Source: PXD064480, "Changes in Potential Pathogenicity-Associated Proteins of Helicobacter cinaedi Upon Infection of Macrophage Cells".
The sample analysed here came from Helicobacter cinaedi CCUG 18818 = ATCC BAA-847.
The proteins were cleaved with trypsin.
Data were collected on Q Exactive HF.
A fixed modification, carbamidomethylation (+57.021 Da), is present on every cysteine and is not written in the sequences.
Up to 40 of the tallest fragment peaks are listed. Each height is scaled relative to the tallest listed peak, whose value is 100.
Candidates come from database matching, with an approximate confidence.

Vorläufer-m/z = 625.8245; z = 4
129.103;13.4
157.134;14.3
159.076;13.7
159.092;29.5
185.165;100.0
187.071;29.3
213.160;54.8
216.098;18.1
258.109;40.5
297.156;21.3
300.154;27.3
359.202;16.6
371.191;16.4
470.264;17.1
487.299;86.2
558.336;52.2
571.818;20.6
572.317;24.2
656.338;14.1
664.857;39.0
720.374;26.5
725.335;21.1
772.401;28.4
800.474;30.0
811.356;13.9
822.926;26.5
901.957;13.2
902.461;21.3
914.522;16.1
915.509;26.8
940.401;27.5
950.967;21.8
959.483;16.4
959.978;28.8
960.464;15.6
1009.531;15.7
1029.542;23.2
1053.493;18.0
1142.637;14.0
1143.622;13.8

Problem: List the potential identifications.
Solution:
#1 VLADALDSATSQWLDNNKAPSRK | 0.99

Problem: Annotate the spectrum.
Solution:
y1-H2O: 129.103
SA internal: 159.076
imm(W): 159.092
a2: 185.165
AD internal: 187.071
b2: 213.160
SQ internal: 216.098
ADA internal: 258.109
LAD internal: 300.154
LADA internal: 371.191
b5: 470.264
y4: 487.299
y5: 558.336
y10 2+: 571.818
y10 2+ isotope: 572.317
y11-NH3 2+: 656.338
y11 2+: 664.857
y12-NH3 2+: 720.374
y13 2+: 772.401
y7: 800.474
y14 2+: 822.926
y16 2+: 901.957
y16 2+ isotope: 902.461
y8: 914.522
y17-NH3 2+: 950.967
y17 2+: 959.483
y17 2+ isotope: 959.978
y9: 1029.542
y10: 1142.637

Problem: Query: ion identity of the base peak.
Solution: For m/z 185.165, the assignment is a2: the first 2 residues (VL), charge 1+, minus CO.

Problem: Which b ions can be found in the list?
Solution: b2 and b5.

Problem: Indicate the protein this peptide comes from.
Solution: Isocitrate dehydrogenase [NADP] (HCBAA847_2314, A0AAI8MQD2), residues 619 to 641; number of other genes with the same peptide: 1.